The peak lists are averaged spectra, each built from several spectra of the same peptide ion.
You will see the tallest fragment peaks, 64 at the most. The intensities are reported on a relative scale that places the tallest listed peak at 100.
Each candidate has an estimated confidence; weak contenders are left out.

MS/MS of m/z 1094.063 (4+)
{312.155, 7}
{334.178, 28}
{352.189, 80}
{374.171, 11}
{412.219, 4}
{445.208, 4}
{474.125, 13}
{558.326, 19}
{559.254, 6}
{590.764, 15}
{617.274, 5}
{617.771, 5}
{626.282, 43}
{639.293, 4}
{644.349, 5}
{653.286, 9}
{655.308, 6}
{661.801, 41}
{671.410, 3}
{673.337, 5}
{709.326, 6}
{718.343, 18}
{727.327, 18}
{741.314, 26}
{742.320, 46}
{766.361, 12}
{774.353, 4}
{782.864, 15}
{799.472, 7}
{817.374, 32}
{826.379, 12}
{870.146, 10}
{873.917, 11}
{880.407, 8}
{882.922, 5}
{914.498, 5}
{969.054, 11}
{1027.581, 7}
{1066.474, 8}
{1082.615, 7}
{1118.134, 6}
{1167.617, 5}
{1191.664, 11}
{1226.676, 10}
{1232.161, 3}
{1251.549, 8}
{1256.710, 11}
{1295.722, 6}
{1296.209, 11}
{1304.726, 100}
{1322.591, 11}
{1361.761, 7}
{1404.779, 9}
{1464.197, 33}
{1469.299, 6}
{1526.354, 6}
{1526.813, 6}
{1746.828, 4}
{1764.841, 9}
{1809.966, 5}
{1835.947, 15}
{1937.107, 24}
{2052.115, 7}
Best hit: HHQTYVNN[Deamidated]ANAALESLPEFAN[Deamidated]LPVEELITKLDQLPADKK (prob. 0.70) or HHQTYVN[Deamidated]NANAALESLPEFAN[Deamidated]LPVEELITKLDQLPADKK (prob. 0.10) or HHQTYVNNAN[Deamidated]AALESLPEFAN[Deamidated]LPVEELITKLDQLPADKK (prob. 0.10)
Protein: Superoxide dismutase [Mn] (sodA, P00448) | Organism: Escherichia coli
Ion assignments, assuming the first:
- PEF internal, 374.171
- PADK internal, 412.219
- PEFA internal, 445.208
- y5, 558.326
- b10++, 590.764
- b11-H2O++, 617.274
- b11-NH3++, 617.771
- b11++, 626.282
- b12-NH3++, 653.286
- b12++, 661.801
- y6, 671.410
- b13++, 718.343
- b6, 766.361
- b14-NH3++, 774.353
- b14++, 782.864
- y7, 799.472
- b15-H2O++, 817.374
- b15++, 826.379
- b16-H2O++, 873.917
- b7, 880.407
- b16++, 882.922
- y8, 914.498
- y17++, 969.054
- y9, 1027.581
- b9, 1066.474
- b11, 1251.549
- y23-H2O++, 1296.209
- b12, 1322.591
- y24++, 1361.761
- b16-H2O, 1746.828
- b16, 1764.841
- y17, 1937.107

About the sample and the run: Source organism: Escherichia coli. The fragments were produced by HCD.